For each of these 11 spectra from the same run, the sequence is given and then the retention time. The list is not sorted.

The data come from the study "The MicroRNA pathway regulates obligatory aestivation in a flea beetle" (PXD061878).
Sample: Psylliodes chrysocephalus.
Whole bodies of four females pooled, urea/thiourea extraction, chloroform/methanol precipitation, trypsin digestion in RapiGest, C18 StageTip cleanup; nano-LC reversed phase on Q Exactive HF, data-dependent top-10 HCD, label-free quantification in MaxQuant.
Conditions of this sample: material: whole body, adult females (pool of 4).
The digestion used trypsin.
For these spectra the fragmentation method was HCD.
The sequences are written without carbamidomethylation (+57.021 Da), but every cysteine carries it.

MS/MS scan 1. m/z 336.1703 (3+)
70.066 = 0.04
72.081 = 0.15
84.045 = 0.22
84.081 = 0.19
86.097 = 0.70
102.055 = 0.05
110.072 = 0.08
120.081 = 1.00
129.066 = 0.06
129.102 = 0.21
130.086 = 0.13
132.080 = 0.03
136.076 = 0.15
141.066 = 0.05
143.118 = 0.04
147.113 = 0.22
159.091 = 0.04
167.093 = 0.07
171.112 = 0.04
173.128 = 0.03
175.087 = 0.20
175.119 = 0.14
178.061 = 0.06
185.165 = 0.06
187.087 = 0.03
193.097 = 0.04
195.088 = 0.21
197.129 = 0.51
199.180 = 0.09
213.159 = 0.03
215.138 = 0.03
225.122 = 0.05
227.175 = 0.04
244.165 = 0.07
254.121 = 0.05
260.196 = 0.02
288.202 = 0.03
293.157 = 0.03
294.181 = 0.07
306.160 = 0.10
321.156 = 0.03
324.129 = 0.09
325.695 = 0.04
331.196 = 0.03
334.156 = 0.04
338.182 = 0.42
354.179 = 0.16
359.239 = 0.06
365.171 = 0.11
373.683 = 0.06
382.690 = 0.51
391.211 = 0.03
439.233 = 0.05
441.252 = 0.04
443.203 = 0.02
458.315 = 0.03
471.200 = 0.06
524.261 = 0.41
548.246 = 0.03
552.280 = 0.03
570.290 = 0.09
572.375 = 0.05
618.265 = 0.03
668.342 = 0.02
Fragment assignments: 147.113 y(1) | 294.181 y(2) | 441.252 y(3) | 570.290 y(4) | 354.179 y(5) 2+ | 382.690 y(6) 2+ | 439.233 y(7) 2+ | 293.157 y(7) 3+ | 129.102 y(1)-H2O | 130.086 y(1)-NH3 | 552.280 y(4)-H2O | 373.683 y(6)-H2O 2+ | 225.122 b(2)-H2O | 548.246 b(5)-H2O | 102.055 a(1) | 215.138 a(2) | 143.118 internal LG-CO | 167.093 internal GH-CO | 171.112 internal LG | 195.088 internal GH | 324.129 internal GHE | 471.200 internal GHEF | 84.045 Imm-E-H2O | 84.081 Imm-K-NH3 | 86.097 Imm-L/I | 110.072 Imm-H | 120.081 Imm-F
Possible peptides:
  ELGHEFFK (confident, 99%)
RT (min): 26.0

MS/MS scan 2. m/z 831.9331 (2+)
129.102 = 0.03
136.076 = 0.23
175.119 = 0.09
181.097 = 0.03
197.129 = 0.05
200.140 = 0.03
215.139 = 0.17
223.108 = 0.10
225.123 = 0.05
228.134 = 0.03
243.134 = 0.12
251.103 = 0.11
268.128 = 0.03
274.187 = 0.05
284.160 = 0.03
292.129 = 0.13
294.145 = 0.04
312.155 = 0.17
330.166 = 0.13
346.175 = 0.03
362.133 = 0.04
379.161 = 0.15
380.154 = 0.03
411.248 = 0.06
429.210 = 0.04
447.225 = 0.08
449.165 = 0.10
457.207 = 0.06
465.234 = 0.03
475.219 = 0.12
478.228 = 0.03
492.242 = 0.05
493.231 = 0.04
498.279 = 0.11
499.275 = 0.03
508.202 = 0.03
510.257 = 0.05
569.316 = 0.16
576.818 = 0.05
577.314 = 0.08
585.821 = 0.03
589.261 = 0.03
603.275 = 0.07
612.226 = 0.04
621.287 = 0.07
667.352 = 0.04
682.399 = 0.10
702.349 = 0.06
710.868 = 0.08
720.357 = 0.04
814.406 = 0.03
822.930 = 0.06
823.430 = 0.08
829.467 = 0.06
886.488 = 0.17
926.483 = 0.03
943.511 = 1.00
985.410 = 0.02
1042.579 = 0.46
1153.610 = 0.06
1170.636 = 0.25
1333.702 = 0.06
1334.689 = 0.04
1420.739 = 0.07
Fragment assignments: 175.119 y(1) | 274.187 y(2) | 411.248 y(3) | 498.279 y(4) | 569.316 y(5) | 682.399 y(6) | 829.467 y(7) | 886.488 y(8) | 943.511 y(9) | 1042.579 y(10) | 1170.636 y(11) | 585.821 y(11) 2+ | 1333.702 y(12) | 667.352 y(12) 2+ | 1420.739 y(13) | 710.868 y(13) 2+ | 243.134 b(2) | 330.166 b(3) | 493.231 b(4) | 621.287 b(5) | 720.357 b(6) | 926.483 y(9)-NH3 | 1153.610 y(11)-NH3 | 576.818 y(11)-H2O 2+ | 577.314 y(11)-NH3 2+ | 225.123 b(2)-H2O | 312.155 b(3)-H2O | 475.219 b(4)-H2O | 603.275 b(5)-H2O | 702.349 b(6)-H2O | 215.139 a(2) | 465.234 a(4) | 822.930 precursor-H2O 2+ | 200.140 internal QV-CO | 223.108 internal SY-CO | 228.134 internal QV | 251.103 internal SY | 292.129 internal YQ | 379.161 internal SYQ | 478.228 internal SYQV | 492.242 internal LSYQ | 136.076 Imm-Y | 823.430 precursor-H2O 2+ isotope
Possible peptides:
  ELSYQVGGFIASHVR (confident, 99%)
RT (min): 47.4

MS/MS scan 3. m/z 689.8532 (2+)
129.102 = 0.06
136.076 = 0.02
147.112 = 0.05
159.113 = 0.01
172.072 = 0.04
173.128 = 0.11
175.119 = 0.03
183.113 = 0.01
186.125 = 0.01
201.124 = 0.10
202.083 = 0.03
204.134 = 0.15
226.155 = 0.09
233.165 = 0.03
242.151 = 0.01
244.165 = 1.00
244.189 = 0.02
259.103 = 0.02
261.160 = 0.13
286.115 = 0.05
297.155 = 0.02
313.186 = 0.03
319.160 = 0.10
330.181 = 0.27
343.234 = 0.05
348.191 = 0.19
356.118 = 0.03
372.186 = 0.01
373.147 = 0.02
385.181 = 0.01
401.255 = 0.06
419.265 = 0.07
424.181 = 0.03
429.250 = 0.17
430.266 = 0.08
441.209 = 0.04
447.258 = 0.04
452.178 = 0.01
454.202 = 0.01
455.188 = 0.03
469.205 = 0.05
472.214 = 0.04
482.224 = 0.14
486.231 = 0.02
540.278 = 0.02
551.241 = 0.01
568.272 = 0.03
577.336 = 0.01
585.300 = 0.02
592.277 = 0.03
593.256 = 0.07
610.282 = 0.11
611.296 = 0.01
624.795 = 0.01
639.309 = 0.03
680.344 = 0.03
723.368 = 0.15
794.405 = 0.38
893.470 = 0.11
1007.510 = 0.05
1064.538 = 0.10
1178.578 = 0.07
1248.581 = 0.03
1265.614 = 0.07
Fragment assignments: 147.112 y(1) | 204.134 y(2) | 319.160 y(3) | 482.224 y(4) | 610.282 y(5) | 723.368 y(6) | 794.405 y(7) | 893.470 y(8) | 1007.510 y(9) | 1064.538 y(10) | 1178.578 y(11) | 1265.614 y(12) | 201.124 b(2) | 372.186 b(4) | 486.231 b(5) | 585.300 b(6) | 129.102 y(1)-H2O | 186.125 y(2)-H2O | 592.277 y(5)-H2O | 593.256 y(5)-NH3 | 1248.581 y(12)-NH3 | 624.795 y(12)-NH3 2+ | 183.113 b(2)-H2O | 297.155 b(3)-H2O | 469.205 b(5)-NH3 | 568.272 b(6)-NH3 | 639.309 b(7)-NH3 | 173.128 a(2) | 172.072 internal NG | 202.083 internal SN | 242.151 internal LQ | 259.103 internal SNG | 286.115 internal NGN | 313.186 internal ALQ | 373.147 internal SNGN | 385.181 internal NGNV | 136.076 Imm-Y
Possible peptides:
  ISNGNVALQYDGK (confident, 99%)
RT (min): 25.4

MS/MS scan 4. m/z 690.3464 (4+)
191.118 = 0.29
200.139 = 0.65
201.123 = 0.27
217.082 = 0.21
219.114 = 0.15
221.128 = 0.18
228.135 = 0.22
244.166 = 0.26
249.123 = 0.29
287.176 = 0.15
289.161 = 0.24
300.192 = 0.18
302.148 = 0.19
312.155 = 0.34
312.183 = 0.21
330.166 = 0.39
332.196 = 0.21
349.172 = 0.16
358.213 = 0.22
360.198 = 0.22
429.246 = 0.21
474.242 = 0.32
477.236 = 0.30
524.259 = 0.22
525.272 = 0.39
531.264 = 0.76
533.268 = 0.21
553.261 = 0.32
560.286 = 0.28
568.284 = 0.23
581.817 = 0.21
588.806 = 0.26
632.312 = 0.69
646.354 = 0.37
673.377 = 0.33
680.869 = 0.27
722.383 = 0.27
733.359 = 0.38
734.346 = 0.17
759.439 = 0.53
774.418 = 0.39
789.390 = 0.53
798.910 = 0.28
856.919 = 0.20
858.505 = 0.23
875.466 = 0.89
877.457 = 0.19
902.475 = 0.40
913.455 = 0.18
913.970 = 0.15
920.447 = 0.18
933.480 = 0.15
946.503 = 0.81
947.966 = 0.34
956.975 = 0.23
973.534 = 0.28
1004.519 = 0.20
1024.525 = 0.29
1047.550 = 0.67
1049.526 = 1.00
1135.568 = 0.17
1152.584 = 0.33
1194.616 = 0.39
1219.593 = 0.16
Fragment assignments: 289.161 y(3) | 360.198 y(4) | 474.242 y(5) | 531.264 y(6) | 632.312 y(7) | 733.359 y(8) | 933.480 y(10) | 798.910 y(17) 2+ | 201.123 b(2) | 300.192 b(3) | 722.383 b(7) | 1219.593 b(12) | 856.919 b(17) 2+ | 913.455 b(18) 2+ | 956.975 b(19) 2+ | 947.966 b(19)-H2O 2+ | 1004.519 b(20)-H2O 2+ | 228.135 internal GLG | 312.155 internal ELS-H2O | 330.166 internal ELS
Possible peptides:
  TVVVHADPDDLGLGGHELSLTTGNAGGR (confident, 99%)
RT (min): 48.7

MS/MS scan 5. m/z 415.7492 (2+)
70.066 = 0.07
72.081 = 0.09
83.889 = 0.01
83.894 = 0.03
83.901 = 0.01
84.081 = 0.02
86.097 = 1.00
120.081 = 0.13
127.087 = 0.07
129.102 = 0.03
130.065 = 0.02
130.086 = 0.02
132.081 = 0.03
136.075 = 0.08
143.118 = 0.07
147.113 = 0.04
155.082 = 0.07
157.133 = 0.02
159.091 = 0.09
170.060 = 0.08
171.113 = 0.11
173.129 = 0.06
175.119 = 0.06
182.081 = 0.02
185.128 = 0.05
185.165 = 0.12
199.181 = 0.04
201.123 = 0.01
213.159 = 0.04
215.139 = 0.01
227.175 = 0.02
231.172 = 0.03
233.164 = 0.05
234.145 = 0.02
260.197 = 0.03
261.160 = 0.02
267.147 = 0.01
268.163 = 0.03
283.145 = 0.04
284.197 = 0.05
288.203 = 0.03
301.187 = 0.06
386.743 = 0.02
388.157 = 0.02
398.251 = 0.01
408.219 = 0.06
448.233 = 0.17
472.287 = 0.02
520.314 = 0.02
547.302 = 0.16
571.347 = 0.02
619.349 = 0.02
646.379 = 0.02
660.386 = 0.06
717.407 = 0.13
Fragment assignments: 175.119 y(1) | 288.203 y(2) | 448.233 y(3) | 547.302 y(4) | 660.386 y(5) | 717.407 y(6) | 171.113 b(2) | 284.197 b(3) | 143.118 a(2) | 185.165 internal LV-CO | 213.159 internal LV | 72.081 Imm-V | 86.097 Imm-L/I
Possible peptides:
  LGLVCLR (confident, 99%)
RT (min): 36.2

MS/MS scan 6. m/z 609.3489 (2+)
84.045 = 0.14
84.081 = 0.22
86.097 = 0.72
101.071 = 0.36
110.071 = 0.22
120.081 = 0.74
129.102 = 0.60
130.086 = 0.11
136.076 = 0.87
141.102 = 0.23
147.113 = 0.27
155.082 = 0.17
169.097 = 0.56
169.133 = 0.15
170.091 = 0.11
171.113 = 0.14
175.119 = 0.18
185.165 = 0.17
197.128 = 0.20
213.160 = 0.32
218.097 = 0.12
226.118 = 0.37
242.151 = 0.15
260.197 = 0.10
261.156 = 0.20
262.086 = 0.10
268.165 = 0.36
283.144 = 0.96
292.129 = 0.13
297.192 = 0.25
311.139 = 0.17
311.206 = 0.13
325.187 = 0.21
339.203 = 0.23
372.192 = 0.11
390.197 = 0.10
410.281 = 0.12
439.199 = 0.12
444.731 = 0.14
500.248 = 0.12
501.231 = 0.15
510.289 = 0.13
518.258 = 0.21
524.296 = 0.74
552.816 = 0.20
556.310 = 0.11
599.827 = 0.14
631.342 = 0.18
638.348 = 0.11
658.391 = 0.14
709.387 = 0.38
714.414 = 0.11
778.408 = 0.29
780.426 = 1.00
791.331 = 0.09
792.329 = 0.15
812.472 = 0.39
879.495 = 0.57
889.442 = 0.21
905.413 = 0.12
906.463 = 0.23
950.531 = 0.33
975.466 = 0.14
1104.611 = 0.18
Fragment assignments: 147.113 y(1) | 260.197 y(2) | 510.289 y(4) | 638.348 y(5) | 709.387 y(6) | 780.426 y(7) | 879.495 y(8) | 950.531 y(9) | 524.296 y(10) 2+ | 1104.611 y(11) | 171.113 b(2) | 268.165 b(3) | 339.203 b(4) | 129.102 y(1)-H2O | 130.086 y(1)-NH3 | 778.408 b(9)-NH3 | 311.206 a(4) | 226.118 internal GPA | 242.151 internal AVA | 325.187 internal GPAV | 84.045 Imm-Q-NH3 | 84.081 Imm-K-NH3 | 86.097 Imm-L/I | 101.071 Imm-Q | 136.076 Imm-Y
Possible peptides:
  IGPAVAAQSYLK (confident, 99%)
RT (min): 35.9

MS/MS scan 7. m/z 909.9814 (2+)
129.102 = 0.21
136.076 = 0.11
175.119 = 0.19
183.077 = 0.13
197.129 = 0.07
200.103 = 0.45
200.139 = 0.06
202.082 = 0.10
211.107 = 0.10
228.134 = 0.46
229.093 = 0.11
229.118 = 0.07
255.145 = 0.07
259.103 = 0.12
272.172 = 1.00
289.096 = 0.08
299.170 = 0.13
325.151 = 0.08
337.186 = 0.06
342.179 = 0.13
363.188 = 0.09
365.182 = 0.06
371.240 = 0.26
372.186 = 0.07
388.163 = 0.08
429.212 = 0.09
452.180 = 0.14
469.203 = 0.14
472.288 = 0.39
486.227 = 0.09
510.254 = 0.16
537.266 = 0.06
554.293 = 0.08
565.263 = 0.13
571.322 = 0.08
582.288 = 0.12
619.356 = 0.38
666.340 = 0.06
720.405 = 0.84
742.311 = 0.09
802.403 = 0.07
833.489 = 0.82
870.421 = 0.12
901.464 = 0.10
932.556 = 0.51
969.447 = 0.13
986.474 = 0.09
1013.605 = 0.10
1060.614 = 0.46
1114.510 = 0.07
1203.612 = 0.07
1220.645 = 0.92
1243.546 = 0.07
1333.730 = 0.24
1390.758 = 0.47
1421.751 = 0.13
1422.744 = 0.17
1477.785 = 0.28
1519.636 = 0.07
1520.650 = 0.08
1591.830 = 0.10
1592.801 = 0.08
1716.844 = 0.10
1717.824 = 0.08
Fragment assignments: 175.119 y(1) | 272.172 y(2) | 371.240 y(3) | 472.288 y(4) | 619.356 y(5) | 720.405 y(6) | 833.489 y(7) | 932.556 y(8) | 1060.614 y(9) | 1220.645 y(10) | 1333.730 y(11) | 1390.758 y(12) | 1477.785 y(13) | 1591.830 y(14) | 228.134 b(2) | 342.179 b(3) | 429.212 b(4) | 486.227 b(5) | 986.474 b(9) | 255.145 y(2)-NH3 | 1203.612 y(10)-NH3 | 211.107 b(2)-NH3 | 325.151 b(3)-NH3 | 469.203 b(5)-NH3 | 582.288 b(6)-NH3 | 969.447 b(9)-NH3 | 200.139 a(2) | 901.464 precursor-NH3 2+ | 197.129 internal VP | 202.082 internal NS | 229.093 internal NN | 259.103 internal NSG | 289.096 internal CQ | 372.186 internal NSGL | 388.163 internal CQV
Possible peptides:
  LNNSGLCQVITFTVPR (confident, 99%)
RT (min): 63.1

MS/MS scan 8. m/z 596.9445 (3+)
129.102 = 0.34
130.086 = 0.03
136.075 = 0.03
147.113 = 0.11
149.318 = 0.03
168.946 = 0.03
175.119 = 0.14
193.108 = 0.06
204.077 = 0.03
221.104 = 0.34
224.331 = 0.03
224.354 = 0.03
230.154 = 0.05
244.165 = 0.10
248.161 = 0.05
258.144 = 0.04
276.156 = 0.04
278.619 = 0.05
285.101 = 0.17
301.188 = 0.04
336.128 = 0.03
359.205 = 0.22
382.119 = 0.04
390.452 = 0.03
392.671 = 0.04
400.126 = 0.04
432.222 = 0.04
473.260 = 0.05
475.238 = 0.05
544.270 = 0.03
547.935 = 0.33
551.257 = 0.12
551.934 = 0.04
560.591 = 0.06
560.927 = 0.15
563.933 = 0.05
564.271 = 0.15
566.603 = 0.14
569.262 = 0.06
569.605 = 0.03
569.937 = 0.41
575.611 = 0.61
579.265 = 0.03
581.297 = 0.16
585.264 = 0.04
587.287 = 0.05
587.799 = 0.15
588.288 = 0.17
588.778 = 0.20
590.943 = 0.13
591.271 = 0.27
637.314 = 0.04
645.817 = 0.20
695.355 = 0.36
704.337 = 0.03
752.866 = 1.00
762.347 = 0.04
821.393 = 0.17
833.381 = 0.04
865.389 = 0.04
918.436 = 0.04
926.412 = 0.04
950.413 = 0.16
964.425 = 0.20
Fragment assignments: 175.119 y(1) | 359.205 y(5) 2+ | 473.260 y(7) 2+ | 581.297 y(9) 2+ | 645.817 y(10) 2+ | 695.355 y(11) 2+ | 752.866 y(12) 2+ | 821.393 y(13) 2+ | 547.935 y(13) 3+ | 285.101 b(2) | 400.126 b(3) | 221.104 b(2)-CH4SO | 336.128 b(3)-CH4SO | 382.119 b(3)-H2O | 575.611 precursor-CH4SO 3+ | 590.943 precursor-H2O 3+ | 591.271 precursor-NH3 3+
Possible peptides:
  M(ox)HDVESELDEEKRR (confident, 99%)
RT (min): 16.2

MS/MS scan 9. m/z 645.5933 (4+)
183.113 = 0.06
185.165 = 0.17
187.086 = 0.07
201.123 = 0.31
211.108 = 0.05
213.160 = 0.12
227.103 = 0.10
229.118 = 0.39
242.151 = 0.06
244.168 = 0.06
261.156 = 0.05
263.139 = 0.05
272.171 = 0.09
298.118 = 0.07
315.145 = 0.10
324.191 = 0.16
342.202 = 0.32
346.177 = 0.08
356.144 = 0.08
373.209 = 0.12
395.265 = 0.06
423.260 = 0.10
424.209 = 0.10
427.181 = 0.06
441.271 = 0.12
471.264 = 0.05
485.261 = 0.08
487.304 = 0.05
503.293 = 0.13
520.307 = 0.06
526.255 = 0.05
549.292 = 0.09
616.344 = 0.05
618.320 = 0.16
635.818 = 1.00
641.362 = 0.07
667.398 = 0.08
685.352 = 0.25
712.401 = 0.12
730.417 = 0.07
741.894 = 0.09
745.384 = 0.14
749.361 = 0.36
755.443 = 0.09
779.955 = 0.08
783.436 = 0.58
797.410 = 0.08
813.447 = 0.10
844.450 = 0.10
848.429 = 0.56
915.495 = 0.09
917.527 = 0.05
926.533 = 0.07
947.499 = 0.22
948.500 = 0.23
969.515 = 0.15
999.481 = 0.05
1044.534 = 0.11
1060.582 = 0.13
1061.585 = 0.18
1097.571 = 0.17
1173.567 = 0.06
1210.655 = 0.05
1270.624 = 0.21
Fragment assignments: 272.171 y(2) | 487.304 y(4) | 616.344 y(5) | 745.384 y(6) | 844.450 y(7) | 915.495 y(8) | 1044.534 y(9) | 1173.567 y(10) | 1270.624 y(11) | 635.818 y(11) 2+ | 424.209 y(11) 3+ | 685.352 y(12) 2+ | 741.894 y(13) 2+ | 641.362 b(5) | 712.401 b(6) | 783.436 b(7) | 969.515 b(8) | 485.261 b(8) 2+ | 1097.571 b(9) | 549.292 b(9) 2+ | 1210.655 b(10) | 797.410 y(14)-NH3 2+ | 755.443 a(7) | 185.165 internal IV-CO | 201.123 internal VE-CO | 211.108 internal VE-H2O | 213.160 internal IV | 227.103 internal PE | 229.118 internal VE | 242.151 internal QI | 315.145 internal WQ | 356.144 internal PEE | 427.181 internal PEEA | 526.255 internal PEEAV
Possible peptides:
  IRELEAAWQIVPEEAVEESKPR (confident, 99%)
RT (min): 52.6

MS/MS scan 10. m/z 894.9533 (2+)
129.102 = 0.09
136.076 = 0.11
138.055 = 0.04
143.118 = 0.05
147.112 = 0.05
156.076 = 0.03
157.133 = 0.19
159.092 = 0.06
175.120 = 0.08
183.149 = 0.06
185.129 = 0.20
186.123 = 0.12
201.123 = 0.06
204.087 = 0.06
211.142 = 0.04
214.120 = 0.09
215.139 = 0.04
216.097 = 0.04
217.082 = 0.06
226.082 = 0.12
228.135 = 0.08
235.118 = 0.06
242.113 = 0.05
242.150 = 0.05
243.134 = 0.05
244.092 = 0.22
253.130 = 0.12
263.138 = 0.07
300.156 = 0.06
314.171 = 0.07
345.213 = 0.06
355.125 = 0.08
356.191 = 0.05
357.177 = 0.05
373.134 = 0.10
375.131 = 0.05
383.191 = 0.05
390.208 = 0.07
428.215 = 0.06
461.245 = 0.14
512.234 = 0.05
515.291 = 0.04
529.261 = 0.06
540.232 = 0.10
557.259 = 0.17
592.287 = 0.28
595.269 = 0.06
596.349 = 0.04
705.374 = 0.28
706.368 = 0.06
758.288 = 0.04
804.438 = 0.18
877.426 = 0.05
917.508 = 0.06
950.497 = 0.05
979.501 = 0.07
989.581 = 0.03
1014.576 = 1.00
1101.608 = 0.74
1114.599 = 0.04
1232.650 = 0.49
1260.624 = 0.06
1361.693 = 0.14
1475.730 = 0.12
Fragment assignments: 175.120 y(1) | 390.208 y(3) | 461.245 y(4) | 592.287 y(5) | 705.374 y(6) | 804.438 y(7) | 1014.576 y(9) | 1101.608 y(10) | 1232.650 y(11) | 1361.693 y(12) | 1475.730 y(13) | 185.129 b(2) | 314.171 b(3) | 428.215 b(4) | 557.259 b(5) | 540.232 b(5)-NH3 | 157.133 a(2) | 529.261 a(5) | 183.149 internal PI-CO | 211.142 internal PI | 215.139 internal LE-CO | 216.097 internal TN | 226.082 internal EN-H2O | 243.134 internal LE | 244.092 internal EN | 355.125 internal ENE-H2O | 357.177 internal LEN | 373.134 internal ENE | 375.131 internal NEM
Possible peptides:
  ALENEMSPIVIMATNR (confident, 99%)
RT (min): 63.4

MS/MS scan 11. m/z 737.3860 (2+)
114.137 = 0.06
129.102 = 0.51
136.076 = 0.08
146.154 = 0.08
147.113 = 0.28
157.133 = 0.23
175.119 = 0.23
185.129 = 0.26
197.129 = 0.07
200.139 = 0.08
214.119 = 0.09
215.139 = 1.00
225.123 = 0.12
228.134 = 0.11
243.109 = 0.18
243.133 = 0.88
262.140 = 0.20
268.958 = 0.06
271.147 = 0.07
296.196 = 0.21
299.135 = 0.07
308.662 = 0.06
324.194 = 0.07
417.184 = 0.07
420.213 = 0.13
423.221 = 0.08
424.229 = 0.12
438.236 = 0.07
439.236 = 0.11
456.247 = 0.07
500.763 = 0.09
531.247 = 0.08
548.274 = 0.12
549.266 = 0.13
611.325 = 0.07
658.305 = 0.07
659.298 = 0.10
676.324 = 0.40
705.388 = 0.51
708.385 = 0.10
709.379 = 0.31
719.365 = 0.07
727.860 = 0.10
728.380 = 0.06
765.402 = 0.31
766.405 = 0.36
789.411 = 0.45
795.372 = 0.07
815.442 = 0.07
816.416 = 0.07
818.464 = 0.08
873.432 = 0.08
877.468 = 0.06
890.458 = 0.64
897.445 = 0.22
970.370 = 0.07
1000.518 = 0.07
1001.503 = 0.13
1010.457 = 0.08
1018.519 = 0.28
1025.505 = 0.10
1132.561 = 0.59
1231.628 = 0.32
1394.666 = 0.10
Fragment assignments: 147.113 y(1) | 262.140 y(2) | 420.213 y(4) | 676.324 y(6) | 789.411 y(7) | 890.458 y(8) | 1018.519 y(9) | 1132.561 y(10) | 1231.628 y(11) | 243.133 b(2) | 456.247 b(4) | 129.102 y(1)-H2O | 531.247 y(5)-NH3 | 659.298 y(6)-NH3 | 873.432 y(8)-NH3 | 225.123 b(2)-H2O | 324.194 b(3)-H2O | 438.236 b(4)-H2O | 215.139 a(2) | 728.380 precursor-H2O 2+ | 214.119 internal VN | 243.109 internal NQ
Possible peptides:
  ELVNQTIQQSADK (probable, 90%)
RT (min): 23.8